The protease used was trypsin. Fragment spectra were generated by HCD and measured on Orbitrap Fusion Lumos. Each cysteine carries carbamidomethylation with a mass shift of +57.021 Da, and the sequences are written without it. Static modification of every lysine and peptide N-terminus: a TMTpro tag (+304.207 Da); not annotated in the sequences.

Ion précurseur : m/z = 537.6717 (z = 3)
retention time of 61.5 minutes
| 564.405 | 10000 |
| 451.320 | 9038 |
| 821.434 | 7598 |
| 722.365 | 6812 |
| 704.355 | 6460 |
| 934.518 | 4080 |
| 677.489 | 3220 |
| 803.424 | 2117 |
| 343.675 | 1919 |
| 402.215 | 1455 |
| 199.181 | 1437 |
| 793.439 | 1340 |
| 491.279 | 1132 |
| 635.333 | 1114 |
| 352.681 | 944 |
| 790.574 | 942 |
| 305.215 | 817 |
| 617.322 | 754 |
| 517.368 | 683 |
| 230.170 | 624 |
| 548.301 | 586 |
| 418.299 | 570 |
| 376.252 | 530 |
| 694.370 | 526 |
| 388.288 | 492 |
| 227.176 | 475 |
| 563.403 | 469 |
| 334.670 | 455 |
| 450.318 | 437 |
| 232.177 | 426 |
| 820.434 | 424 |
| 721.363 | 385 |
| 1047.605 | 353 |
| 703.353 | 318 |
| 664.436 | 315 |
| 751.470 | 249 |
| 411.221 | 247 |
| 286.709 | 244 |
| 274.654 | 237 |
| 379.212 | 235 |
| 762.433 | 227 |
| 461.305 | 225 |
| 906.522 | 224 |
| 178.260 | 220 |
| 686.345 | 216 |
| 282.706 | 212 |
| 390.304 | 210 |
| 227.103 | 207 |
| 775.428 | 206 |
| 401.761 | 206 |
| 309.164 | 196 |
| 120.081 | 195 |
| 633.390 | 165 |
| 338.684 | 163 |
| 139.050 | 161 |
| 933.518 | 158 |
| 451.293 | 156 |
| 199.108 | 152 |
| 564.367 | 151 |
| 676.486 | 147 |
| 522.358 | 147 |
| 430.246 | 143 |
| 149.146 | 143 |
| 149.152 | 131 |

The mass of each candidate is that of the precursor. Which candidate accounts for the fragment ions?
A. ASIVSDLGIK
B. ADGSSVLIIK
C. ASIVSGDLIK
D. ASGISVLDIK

It is B, ADGSSVLIIK.

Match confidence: 99%
Fragment annotation: internal LI-CO = 199.18 | internal LI = 227.18 | y2^2+ = 282.71 | whole tag = 305.22 | b1 = 376.25 | y1 = 451.32 | b2 = 491.28 | b3 = 548.30 | y2 = 564.41 | b4-H2O = 617.32 | b4 = 635.33 | y3 = 677.49 | a5 = 694.37 | b5-H2O = 704.36 | b5 = 722.37 | y4 = 790.57 | a6 = 793.44 | b6-H2O = 803.42 | b6 = 821.43 | a7 = 906.52 | b7 = 934.52 | b8 = 1047.61